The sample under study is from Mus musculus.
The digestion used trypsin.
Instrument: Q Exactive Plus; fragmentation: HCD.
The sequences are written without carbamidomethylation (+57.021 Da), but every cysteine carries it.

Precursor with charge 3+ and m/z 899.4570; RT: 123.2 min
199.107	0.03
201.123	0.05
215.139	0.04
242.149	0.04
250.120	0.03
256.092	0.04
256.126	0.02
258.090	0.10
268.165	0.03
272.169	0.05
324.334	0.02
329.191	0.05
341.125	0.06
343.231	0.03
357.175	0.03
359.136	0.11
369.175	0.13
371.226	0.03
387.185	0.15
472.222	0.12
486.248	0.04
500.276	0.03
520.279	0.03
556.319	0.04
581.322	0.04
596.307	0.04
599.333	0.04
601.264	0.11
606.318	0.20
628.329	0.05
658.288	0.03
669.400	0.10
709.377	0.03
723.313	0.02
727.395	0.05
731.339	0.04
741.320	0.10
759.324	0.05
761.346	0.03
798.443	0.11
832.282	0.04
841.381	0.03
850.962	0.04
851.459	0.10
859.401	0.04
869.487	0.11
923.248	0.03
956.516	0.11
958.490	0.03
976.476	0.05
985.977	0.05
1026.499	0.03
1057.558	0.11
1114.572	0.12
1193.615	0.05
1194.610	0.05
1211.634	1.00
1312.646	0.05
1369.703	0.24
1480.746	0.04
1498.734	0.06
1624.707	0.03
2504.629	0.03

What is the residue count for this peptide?
Length: 26 residues.

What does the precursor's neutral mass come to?
2695.349 Da; that is (m/z − 1.00728) times 3.

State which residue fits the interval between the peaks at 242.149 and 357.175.
With a residue mass of 115.027, aspartate (D) matches the gap of 115.026.

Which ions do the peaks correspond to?
m/z 1211.634: y12
m/z 1369.703: y14
m/z 606.318: y12^2
m/z 387.185: DASL internal
m/z 1114.572: y11
m/z 472.222: PCTL internal
m/z 869.487: y8
m/z 798.443: y7
m/z 1057.558: y10
m/z 601.264: PCTLE internal
m/z 956.516: y9
m/z 359.136: PCT internal
m/z 258.090: PC internal
m/z 669.400: y6
m/z 1498.734: y15
m/z 341.125: PCT-H2O internal
m/z 727.395: b7
m/z 1194.610: y12-NH3
m/z 201.123: SL internal
m/z 976.476: y19-H2O^2
m/z 329.191: y3
m/z 272.169: y2
m/z 628.329: b6
m/z 1193.615: y12-H2O
m/z 556.319: y5
m/z 242.149: b2
m/z 1480.746: y15-H2O
m/z 215.139: TL internal
m/z 1026.499: y20-NH3^2
m/z 371.226: ASLV internal
m/z 658.288: PCTLEG internal
m/z 199.107: TP internal
m/z 268.165: LGP internal
m/z 357.175: b3
m/z 520.279: y10-H2O^2
m/z 256.126: GTP internal

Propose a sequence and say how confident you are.
#1 LQDASLVPCTLEGTPGTSAELNLGPR (99%)

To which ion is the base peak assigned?
For m/z 1211.634, the assignment is y12: the last 12 residues (PGTSAELNLGPR), charge 1+.

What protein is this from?
RELT-like protein 2 (Rell2, Q8BRJ3), residues 242 to 267.